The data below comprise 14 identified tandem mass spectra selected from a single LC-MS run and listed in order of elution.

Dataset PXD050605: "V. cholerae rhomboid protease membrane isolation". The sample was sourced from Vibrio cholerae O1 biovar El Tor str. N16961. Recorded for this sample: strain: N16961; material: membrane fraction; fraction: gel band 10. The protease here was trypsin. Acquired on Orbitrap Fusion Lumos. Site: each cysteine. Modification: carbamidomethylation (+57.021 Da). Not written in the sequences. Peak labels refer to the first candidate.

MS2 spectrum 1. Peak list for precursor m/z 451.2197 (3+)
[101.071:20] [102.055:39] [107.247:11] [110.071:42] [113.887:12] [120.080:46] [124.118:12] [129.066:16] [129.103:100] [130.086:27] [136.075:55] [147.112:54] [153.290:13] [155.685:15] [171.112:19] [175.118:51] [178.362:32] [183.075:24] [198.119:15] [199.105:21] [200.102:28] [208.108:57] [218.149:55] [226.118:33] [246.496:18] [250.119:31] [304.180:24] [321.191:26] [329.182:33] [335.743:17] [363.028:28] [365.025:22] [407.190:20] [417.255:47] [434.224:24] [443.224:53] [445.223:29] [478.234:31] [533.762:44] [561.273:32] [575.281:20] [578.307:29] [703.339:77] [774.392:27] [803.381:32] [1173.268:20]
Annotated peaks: 101.071 [Imm-Q]; 102.055 [Imm-E]; 120.080 [Imm-F]; 129.103 [y1-H2O]; 130.086 [y1-NH3]; 147.112 [y1]; 208.108 [b3-NH3²⁺]; 218.149 [y2]; 304.180 [b2]; 329.182 [y3-H2O]; 445.223 [precursor-H2O³⁺]; 478.234 [y4]; 561.273 [b4]; 803.381 [b6]
Top candidate: FRQEQNAMEAK
Match probability: 99%
Modifications: none; Protein: Acetyltransferase component of pyruvate dehydrogenase complex (VC_2413, Q9KPF5); Location: 445-455; Precursor neutral mass: 1350.637 Da; Residues the ladder does not order: F1-R2, Q3-E4, Q5-N6, M8-E9

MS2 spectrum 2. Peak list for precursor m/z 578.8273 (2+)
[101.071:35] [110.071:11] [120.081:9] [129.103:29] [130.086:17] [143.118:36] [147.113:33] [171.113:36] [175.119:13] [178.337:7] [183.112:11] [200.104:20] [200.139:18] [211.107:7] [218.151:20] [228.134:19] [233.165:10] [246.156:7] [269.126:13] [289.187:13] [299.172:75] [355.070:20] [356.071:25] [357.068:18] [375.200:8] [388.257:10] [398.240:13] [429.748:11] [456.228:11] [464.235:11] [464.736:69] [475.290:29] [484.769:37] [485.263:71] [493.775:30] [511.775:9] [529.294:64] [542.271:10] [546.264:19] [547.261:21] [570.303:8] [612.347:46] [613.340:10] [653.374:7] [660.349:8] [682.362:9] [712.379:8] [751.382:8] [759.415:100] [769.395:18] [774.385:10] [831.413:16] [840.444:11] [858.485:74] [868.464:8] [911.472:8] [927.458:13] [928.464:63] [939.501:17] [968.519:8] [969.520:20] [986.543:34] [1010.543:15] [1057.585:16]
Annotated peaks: 101.071 [Imm-Q]; 110.071 [Imm-H]; 120.081 [Imm-F]; 129.103 [y1-H2O]; 130.086 [y1-NH3]; 143.118 [a2]; 147.113 [y1]; 171.113 [b2]; 200.104 [internal AQ]; 200.139 [y2-H2O]; 218.151 [y2]; 228.134 [internal QV]; 289.187 [y3]; 299.172 [b3]; 375.200 [internal QVF]; 388.257 [y4]; 398.240 [b4]; 429.748 [y8²⁺]; 475.290 [y5]; 484.769 [y9-H2O²⁺]; 485.263 [y9-NH3²⁺]; 493.775 [y9²⁺]; 529.294 [y10²⁺]; 612.347 [y6]; 682.362 [b6]; 751.382 [b7-H2O]; 759.415 [y7]; 769.395 [b7]; 858.485 [y8]; 868.464 [b8]; 939.501 [b9]; 969.520 [y9-NH3]; 986.543 [y9]; 1010.543 [b10]; 1057.585 [y10]
Top candidate: VAQVFHSVAAK
Match probability: 99%
Modifications: none; Protein: Ubiquinone/menaquinone biosynthesis C-methyltransferase UbiE (ubiE, Q9KVQ6); Location: 34-44; Precursor neutral mass: 1155.640 Da; Residues the ladder does not order: none

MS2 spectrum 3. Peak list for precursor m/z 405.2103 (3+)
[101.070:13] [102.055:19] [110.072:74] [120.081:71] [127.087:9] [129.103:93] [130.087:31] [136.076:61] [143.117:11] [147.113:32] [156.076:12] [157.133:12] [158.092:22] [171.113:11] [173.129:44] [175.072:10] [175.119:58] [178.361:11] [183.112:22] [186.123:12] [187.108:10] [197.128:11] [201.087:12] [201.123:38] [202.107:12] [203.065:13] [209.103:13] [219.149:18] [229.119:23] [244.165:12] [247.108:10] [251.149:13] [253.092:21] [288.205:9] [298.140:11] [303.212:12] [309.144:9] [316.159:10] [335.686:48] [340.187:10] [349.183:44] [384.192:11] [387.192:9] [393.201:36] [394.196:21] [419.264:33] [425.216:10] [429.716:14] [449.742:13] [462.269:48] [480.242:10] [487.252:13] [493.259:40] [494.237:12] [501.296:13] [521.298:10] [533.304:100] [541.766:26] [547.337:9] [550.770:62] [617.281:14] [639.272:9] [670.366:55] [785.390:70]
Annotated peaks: 110.072 [Imm-H]; 158.092 [y1-NH3]; 175.072 [internal SS]; 175.119 [y1]; 201.123 [a2]; 203.065 [internal DS]; 209.103 [internal HA]; 229.119 [b2]; 253.092 [internal DH]; 298.140 [b3-H2O]; 335.686 [y6²⁺]; 349.183 [y3]; 384.192 [y7-H2O²⁺]; 393.201 [y7²⁺]; 449.742 [y8²⁺]; 462.269 [y4]; 493.259 [y9²⁺]; 533.304 [y5]; 541.766 [y10-H2O²⁺]; 550.770 [y10²⁺]; 670.366 [y6]; 785.390 [y7]
Top candidate: IDSIDHAISSR
Match probability: 99%
Modifications: none; Protein: Tetratricopeptide repeat protein (VC_A0050, Q9KNB5); Location: 157-167; Precursor neutral mass: 1212.609 Da; Residues the ladder does not order: none

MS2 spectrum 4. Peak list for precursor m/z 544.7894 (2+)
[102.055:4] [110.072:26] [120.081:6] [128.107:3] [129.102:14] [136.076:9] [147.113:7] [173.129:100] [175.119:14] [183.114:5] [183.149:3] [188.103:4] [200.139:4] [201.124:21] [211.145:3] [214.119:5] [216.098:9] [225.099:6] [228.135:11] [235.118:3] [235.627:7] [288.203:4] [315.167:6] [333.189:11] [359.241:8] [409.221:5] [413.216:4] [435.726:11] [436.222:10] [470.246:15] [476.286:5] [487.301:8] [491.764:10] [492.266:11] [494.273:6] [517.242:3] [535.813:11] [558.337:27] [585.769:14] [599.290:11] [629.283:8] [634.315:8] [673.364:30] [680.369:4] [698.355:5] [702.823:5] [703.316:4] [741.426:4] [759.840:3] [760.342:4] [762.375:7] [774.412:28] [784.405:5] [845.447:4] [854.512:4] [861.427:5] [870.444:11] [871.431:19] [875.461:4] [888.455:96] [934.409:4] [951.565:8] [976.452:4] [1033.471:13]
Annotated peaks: 175.119 [y1]; 214.119 [b3]; 333.189 [y3]; 634.315 [y6]; 762.375 [y7]; 875.461 [y8]
Top candidate: GGVIQSVDASR
Match probability: 90%
Modifications: none; Protein: DNA-directed RNA polymerase subunit beta (rpoB, Q9KV30); Location: 721-731; Precursor neutral mass: 1087.564 Da; Residues the ladder does not order: G1-V3, S6-D8, A9-S10

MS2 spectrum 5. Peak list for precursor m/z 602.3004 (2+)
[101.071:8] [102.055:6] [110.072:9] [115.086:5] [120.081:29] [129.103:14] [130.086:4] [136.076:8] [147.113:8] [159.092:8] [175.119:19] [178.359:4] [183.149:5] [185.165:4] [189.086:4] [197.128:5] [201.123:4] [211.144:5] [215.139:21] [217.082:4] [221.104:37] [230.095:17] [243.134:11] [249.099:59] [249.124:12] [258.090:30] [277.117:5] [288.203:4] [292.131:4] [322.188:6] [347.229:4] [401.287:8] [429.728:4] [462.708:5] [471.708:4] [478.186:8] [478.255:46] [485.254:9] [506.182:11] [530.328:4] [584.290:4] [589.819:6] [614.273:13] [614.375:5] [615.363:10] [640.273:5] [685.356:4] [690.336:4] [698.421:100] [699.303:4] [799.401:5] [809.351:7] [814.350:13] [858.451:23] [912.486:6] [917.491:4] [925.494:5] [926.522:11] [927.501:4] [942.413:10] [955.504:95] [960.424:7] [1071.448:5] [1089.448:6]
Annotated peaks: 101.071 [Imm-Q]; 102.055 [Imm-E]; 110.072 [Imm-H]; 175.119 [y1]; 215.139 [internal EL-CO]; 221.104 [a2]; 230.095 [internal PC-CO]; 243.134 [internal EL]; 249.099 [b2]; 258.090 [internal PC]; 288.203 [y2]; 401.287 [y3]; 429.728 [y7²⁺]; 478.186 [a4]; 478.255 [y8²⁺]; 506.182 [b4]; 530.328 [y4]; 698.421 [y6]; 858.451 [y7]; 955.504 [y8]
Top candidate: (pyro)-QHPCPAELLR
Match probability: 99%
Modifications: cyclisation to pyroglutamate on the N-terminus; Protein: Tryptophanase (tnaA, Q9KN05); Location: 410-419; Precursor neutral mass: 1202.586 Da; Residues the ladder does not order: Q1-H2, P5-A6

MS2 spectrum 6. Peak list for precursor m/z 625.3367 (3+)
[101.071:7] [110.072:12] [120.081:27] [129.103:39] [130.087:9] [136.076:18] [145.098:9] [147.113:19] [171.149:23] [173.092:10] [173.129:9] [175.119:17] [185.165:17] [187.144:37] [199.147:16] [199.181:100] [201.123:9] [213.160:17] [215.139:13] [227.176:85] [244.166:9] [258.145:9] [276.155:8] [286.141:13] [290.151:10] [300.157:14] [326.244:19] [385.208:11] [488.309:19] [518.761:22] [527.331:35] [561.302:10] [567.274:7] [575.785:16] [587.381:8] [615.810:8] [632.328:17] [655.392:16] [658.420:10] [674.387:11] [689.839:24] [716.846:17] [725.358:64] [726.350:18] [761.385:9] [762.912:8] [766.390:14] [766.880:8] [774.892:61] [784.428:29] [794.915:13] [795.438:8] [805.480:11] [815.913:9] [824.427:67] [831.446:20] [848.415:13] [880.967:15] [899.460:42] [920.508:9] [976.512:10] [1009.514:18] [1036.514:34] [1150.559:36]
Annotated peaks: 129.103 [y1-H2O]; 130.087 [y1-NH3]; 145.098 [y3²⁺]; 147.113 [y1]; 173.092 [b2]; 201.123 [y2-NH3]; 761.385 [y7]; 762.912 [y15-CH4SO²⁺]; 794.915 [y15²⁺]; 848.415 [y8]; 976.512 [y9]
Top candidate: ATIDALVDVKSPEM(ox)VAAK
Match probability: 90%
Modifications: oxidation on M14; Protein: Small ribosomal subunit protein uS5 (rpsE, Q9KP01); Location: 140-157; Precursor neutral mass: 1872.988 Da; Residues the ladder does not order: A1-T2, D4-V9, P12-V15
Further peaks fit a co-eluting peptide: ILVVADINHDEQPALAR (3+, m/z 625.34): 175.119 [y1]; 227.176 [b2]; 326.244 [b3]; 527.331 [y5]; 655.392 [y6]; 784.428 [y7]; 899.460 [y8]; 1036.514 [y9]; 1150.559 [y10]

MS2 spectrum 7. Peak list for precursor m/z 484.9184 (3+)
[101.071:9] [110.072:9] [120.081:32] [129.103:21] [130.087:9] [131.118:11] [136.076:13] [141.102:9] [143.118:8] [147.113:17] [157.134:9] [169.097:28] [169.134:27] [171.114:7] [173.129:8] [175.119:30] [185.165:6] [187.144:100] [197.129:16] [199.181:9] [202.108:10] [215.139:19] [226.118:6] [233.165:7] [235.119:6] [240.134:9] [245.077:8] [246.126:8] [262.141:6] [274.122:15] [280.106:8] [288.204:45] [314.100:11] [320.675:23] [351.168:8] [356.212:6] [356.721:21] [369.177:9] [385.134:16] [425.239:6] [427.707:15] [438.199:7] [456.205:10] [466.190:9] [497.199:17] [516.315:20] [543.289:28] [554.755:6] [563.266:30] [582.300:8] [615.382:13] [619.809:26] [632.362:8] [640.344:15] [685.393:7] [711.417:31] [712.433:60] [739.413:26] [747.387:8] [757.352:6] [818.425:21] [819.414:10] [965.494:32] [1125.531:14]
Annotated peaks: 120.081 [Imm-F]; 129.103 [y1-H2O]; 130.087 [y1-NH3]; 147.113 [y1]; 187.144 [a2]; 197.129 [b2-H2O]; 215.139 [b2]; 262.141 [y2]; 554.755 [y9-NH3²⁺]; 563.266 [y9²⁺]; 619.809 [y10²⁺]; 632.362 [y5]; 747.387 [y6]; 818.425 [y7]; 965.494 [y8]; 1125.531 [y9]
Top candidate: TIICFADKELDK
Match probability: 99%
Modifications: only the fixed ones; Protein: CheC-like protein domain-containing protein (VC_1083, Q9KT22); Location: 173-184; Precursor neutral mass: 1451.733 Da; Residues the ladder does not order: T1-I2, K8-L10

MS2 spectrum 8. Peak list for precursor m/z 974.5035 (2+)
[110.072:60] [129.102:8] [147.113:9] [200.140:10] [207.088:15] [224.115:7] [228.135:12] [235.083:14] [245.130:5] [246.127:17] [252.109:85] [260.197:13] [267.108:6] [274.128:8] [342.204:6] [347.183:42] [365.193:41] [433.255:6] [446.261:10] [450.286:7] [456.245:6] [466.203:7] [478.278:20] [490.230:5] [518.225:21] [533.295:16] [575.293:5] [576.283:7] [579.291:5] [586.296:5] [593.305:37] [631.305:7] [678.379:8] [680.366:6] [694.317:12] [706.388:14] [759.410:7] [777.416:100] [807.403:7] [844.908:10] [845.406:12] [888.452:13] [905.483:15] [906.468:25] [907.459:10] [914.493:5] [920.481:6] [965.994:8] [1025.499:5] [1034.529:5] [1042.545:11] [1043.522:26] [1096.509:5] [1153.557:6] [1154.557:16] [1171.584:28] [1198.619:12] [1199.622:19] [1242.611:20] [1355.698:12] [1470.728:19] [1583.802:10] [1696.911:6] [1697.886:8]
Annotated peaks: 110.072 [Imm-H]; 129.102 [y1-H2O]; 147.113 [y1]; 200.140 [internal NL-CO]; 224.115 [a2]; 228.135 [internal NL]; 235.083 [b2-NH3]; 245.130 [internal PF]; 252.109 [b2]; 260.197 [y2]; 267.108 [internal HE]; 342.204 [internal LID]; 347.183 [b3-H2O]; 365.193 [b3]; 446.261 [y4]; 450.286 [a4]; 456.245 [internal NLID]; 466.203 [internal AQHE]; 478.278 [b4]; 518.225 [internal PFSGE]; 533.295 [y5]; 575.293 [b5-H2O]; 576.283 [b5-NH3]; 586.296 [b10²⁺]; 593.305 [b5]; 631.305 [internal PFSGEI]; 680.366 [y6]; 706.388 [b6]; 759.410 [b7-H2O]; 844.908 [b15²⁺]; 845.406 [b15²⁺ 13C]; 888.452 [b8-NH3]; 905.483 [b8]; 906.468 [y8]; 965.994 [precursor-NH3²⁺]; 1042.545 [b9]; 1043.522 [y9]; 1154.557 [b10-NH3]; 1171.584 [b10]; 1242.611 [y11]; 1355.698 [y12]; 1470.728 [y13]; 1583.802 [y14]; 1696.911 [y15]
Top candidate: HNLIDIAQHEPFSGEIK
Match probability: 98%
Modifications: none; Protein: DUF3634 domain-containing protein (VC_1480, Q9KS03); Location: 50-66; Precursor neutral mass: 1946.992 Da; Residues the ladder does not order: H1-N2, A7-Q8, G14-E15

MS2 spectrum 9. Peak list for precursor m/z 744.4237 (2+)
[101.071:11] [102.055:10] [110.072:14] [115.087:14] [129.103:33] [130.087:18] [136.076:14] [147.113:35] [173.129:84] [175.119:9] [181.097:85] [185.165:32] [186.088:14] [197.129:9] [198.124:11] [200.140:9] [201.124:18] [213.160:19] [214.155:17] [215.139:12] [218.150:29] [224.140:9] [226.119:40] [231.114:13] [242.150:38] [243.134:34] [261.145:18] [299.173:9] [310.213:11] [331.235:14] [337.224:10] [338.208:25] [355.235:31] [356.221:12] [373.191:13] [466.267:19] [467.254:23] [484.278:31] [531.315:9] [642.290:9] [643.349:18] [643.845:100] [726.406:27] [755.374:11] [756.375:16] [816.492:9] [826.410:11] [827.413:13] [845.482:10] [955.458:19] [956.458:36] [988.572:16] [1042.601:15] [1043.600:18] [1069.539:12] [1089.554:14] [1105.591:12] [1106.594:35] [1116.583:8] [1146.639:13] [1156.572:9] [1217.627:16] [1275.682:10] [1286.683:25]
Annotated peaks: 102.055 [Imm-E]; 129.103 [y1-H2O]; 130.087 [y1-NH3]; 147.113 [y1]; 185.165 [a2]; 213.160 [b2]; 816.492 [y7]; 988.572 [y9]; 1146.639 [y11]; 1275.682 [y12]
Top candidate: VLESATANIETVLK
Match probability: 90%
Modifications: none; Protein: Methyl-accepting chemotaxis protein (VC_A0923, Q9KL26); Location: 474-487; Precursor neutral mass: 1486.833 Da; Residues the ladder does not order: V1-L2, S4-A5, T6-A7, N8-L13

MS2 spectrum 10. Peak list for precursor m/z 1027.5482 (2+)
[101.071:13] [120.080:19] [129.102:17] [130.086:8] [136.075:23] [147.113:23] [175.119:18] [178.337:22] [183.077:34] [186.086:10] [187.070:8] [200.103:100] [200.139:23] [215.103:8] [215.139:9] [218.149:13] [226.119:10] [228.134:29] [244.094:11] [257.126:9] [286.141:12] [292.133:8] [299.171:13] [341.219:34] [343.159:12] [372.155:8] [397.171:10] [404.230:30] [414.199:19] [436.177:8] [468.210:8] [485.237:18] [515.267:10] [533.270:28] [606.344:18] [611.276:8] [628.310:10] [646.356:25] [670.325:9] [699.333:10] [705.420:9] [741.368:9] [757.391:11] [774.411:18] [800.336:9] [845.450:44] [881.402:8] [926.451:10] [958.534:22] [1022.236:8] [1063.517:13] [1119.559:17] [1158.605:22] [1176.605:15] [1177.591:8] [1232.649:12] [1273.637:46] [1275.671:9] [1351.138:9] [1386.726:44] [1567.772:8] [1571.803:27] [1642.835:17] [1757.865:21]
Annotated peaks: 101.071 [Imm-Q]; 120.080 [Imm-F]; 129.102 [y1-H2O]; 130.086 [y1-NH3]; 136.075 [Imm-Y]; 147.113 [y1]; 200.139 [a2]; 228.134 [b2]; 341.219 [b3]; 606.344 [y6]; 705.420 [y7]; 1063.517 [y10]; 1158.605 [y11-H2O]; 1176.605 [y11]; 1275.671 [y12]; 1386.726 [y13-NH3]
Top candidate: NLLFYQVINEDVGTTTVK
Match probability: 90%
Modifications: none; Protein: DUF3696 domain-containing protein (VC_A0200, Q9KMW6); Location: 323-340; Precursor neutral mass: 2053.082 Da; Residues the ladder does not order: N1-L2, F4-Q6, N9-D11, G13-V17

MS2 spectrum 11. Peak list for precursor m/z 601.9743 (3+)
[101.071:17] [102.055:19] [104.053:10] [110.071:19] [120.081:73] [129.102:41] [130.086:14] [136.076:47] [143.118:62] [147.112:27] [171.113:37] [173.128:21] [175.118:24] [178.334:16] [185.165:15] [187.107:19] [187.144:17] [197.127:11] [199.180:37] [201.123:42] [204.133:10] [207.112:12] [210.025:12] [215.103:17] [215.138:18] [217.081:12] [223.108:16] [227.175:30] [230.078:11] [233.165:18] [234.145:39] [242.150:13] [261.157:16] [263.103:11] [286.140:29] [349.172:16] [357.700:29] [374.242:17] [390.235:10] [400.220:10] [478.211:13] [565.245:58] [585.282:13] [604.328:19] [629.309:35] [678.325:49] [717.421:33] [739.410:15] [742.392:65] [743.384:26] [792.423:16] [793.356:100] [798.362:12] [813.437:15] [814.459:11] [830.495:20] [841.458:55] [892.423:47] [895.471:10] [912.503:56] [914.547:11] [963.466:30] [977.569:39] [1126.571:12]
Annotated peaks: 101.071 [Imm-Q]; 102.055 [Imm-E]; 110.071 [Imm-H]; 129.102 [y1-H2O]; 130.086 [y1-NH3]; 136.076 [Imm-Y]; 143.118 [internal VA-CO]; 147.112 [y1]; 171.113 [internal VA]; 173.128 [internal LS-CO]; 187.107 [internal VD-CO]; 199.180 [internal LL-CO]; 201.123 [internal LS]; 215.103 [internal VD]; 217.081 [internal SE]; 223.108 [a2]; 227.175 [internal LL]; 234.145 [y2]; 286.140 [internal AVD]; 349.172 [y3]; 478.211 [y4]; 565.245 [y5]; 629.309 [b5]; 678.325 [y6]; 742.392 [b6]; 793.356 [y7]; 841.458 [b7]; 892.423 [y8]; 895.471 [b8-NH3]; 912.503 [b8]; 963.466 [y9]; 1126.571 [b10]
Top candidate: SYQHLLVAVDLSEDSK
Match probability: 99%
Modifications: none; Protein: Universal stress protein (VC_0076, Q9KVR3); Location: 2-17; Precursor neutral mass: 1802.901 Da; Residues the ladder does not order: S1-L5

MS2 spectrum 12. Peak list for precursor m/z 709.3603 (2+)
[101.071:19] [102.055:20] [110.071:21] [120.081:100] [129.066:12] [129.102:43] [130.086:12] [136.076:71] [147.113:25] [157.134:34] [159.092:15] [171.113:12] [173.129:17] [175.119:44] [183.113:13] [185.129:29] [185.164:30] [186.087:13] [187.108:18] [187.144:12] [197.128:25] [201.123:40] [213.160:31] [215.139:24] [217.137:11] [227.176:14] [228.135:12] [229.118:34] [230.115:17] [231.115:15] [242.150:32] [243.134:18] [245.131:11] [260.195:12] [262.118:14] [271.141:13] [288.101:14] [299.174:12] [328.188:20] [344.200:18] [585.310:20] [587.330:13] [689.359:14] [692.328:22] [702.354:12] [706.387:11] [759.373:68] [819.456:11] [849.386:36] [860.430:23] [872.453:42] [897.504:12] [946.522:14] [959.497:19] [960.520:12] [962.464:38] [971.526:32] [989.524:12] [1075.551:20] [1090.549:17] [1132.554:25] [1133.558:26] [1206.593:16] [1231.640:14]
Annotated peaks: 101.071 [Imm-Q]; 120.081 [Imm-F]; 129.102 [y1-H2O]; 130.086 [y1-NH3]; 147.113 [y1]; 201.123 [a2]; 229.118 [b2]; 328.188 [b3]; 344.200 [internal LVM]; 585.310 [y5]; 860.430 [y7]; 959.497 [y8]; 1090.549 [y9]
Top candidate: DLVMVFQSFGFK
Match probability: 99%
Modifications: none; Protein: Nucleotide-binding protein VC_2532 (VC_2532, Q9KP47); Location: 161-172; Precursor neutral mass: 1416.706 Da; Residues the ladder does not order: D1-L2, F6-Q7, S8-F11

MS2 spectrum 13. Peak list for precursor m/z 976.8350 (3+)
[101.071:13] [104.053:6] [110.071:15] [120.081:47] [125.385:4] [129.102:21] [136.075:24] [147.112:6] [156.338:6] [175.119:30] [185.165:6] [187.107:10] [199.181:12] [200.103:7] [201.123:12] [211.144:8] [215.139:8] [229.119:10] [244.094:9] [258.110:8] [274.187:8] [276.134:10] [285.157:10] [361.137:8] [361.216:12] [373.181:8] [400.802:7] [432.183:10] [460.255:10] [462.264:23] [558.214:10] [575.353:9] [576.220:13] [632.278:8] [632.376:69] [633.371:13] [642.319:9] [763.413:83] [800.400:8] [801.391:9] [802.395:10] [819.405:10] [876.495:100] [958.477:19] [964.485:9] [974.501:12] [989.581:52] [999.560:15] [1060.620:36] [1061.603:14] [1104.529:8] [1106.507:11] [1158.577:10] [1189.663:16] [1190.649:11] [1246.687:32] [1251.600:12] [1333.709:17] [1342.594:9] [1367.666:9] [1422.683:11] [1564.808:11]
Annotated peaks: 101.071 [Imm-Q]; 104.053 [Imm-M]; 120.081 [Imm-F]; 175.119 [y1]; 187.107 [internal SV]; 199.181 [a2]; 215.139 [internal LT]; 258.110 [internal GEA]; 274.187 [y2]; 276.134 [internal FQ]; 285.157 [internal LNG]; 361.137 [internal SSGE]; 361.216 [y3]; 462.264 [y4]; 575.353 [y5]; 632.376 [y6]; 763.413 [y7]; 800.400 [b8-H2O]; 876.495 [y8]; 958.477 [b10-H2O]; 989.581 [y9]; 1060.620 [y10]; 1106.507 [b11-NH3]; 1189.663 [y11]; 1246.687 [y12]; 1251.600 [b12]; 1333.709 [y13]; 1564.808 [y16]
Top candidate: LLNGSFGEASFQIGSSSGEAIIMGLTSVR
Match probability: 99%
Modifications: none; Protein: Flagellin A (flaA, P0C6C3); Location: 137-165; Precursor neutral mass: 2927.483 Da; Residues the ladder does not order: L1-Q12, G14-S16

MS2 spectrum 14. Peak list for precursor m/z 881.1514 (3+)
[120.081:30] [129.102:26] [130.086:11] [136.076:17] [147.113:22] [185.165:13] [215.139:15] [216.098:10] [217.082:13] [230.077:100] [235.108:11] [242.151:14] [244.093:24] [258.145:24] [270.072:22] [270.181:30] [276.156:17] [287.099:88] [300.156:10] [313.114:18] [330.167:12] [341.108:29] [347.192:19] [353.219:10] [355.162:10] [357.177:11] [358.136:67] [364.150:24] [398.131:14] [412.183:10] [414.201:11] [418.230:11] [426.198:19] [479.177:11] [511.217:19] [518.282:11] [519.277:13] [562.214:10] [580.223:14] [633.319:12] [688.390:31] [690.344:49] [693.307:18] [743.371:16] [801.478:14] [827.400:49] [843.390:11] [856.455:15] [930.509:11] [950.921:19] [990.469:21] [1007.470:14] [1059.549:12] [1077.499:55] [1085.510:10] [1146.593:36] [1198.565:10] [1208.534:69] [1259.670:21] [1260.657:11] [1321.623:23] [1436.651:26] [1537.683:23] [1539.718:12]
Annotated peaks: 129.102 [y1-H2O]; 130.086 [y1-NH3]; 147.113 [y1]; 258.145 [y2-H2O]; 276.156 [y2]; 518.282 [y4]; 688.390 [y6]; 743.371 [b7]; 801.478 [y7]; 856.455 [b8]; 930.509 [y8]; 1059.549 [y9]; 1146.593 [y10]; 1259.670 [y11]
Top candidate: AMLQDIAILTGGVVISEEIGLELEK
Match probability: 90%
Modifications: none; Protein: Chaperonin GroEL 1 (groEL1, Q9KNR7); Location: 287-311; Precursor neutral mass: 2640.432 Da; Residues the ladder does not order: A1-A7, L9-V14, G20-L21, E22-L23
Further peaks fit a co-eluting peptide: NDGALGVITDFTDIMSYHGNTAAEK (3+, m/z 880.75): 230.077 [b2]; 287.099 [b3]; 347.192 [y3]; 358.136 [b4]; 418.230 [y4]; 519.277 [y5]; 633.319 [y6]; 690.344 [y7]; 827.400 [y8]; 990.469 [y9]; 1077.499 [y10]; 1208.534 [y11]; 1321.623 [y12]; 1436.651 [y13]